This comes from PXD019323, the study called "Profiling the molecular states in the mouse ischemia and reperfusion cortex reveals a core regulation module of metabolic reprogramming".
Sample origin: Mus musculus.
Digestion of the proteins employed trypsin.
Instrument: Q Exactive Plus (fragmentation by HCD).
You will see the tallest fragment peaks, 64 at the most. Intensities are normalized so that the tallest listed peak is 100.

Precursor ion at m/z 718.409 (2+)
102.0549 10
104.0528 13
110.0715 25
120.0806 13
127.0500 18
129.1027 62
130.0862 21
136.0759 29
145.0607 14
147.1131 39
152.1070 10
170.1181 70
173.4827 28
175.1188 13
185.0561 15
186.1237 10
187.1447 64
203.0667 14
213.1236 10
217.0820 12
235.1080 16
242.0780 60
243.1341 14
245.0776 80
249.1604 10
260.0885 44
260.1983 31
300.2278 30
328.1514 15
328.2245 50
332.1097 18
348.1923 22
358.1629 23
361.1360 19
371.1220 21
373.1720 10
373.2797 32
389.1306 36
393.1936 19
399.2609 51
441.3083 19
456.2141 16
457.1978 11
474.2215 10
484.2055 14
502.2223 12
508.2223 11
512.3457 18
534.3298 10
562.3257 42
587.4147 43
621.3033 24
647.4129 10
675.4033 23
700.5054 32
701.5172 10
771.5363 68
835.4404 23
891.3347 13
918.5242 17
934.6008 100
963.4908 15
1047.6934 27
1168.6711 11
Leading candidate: GSDELYAIK(+86.04)ILK - 0.90
Elemental formula: C66H110N14O21
Theoretical neutral mass: 1434.7970 Da
Intensity explained: 56%
Bond coverage: 10 of 11
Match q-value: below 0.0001
Protein match: Protein kinase C gamma type (Prkcg, P63318)
Location: 372-383
Interpreted peaks:
147.11	y1
260.20	y2
373.28	y3
587.41	y4
700.51	y5
771.54	y6
934.60	y7
1047.69	y8
145.06	b2
260.09	b3
389.13	b4
502.22	b5
129.10	y1-H2O
130.09	y1-NH3
127.05	b2-H2O
242.08	b3-H2O
371.12	b4-H2O
484.21	b5-H2O
361.14	a4
474.22	a5
332.11	int SDE
348.19	int LYA
358.16	int DEL
399.26	int AIK(+86.04)
441.31	int IK(+86.04)I
512.35	int AIK(+86.04)I
562.33	int YAIK(+86.04)
102.05	immonium E
136.08	immonium Y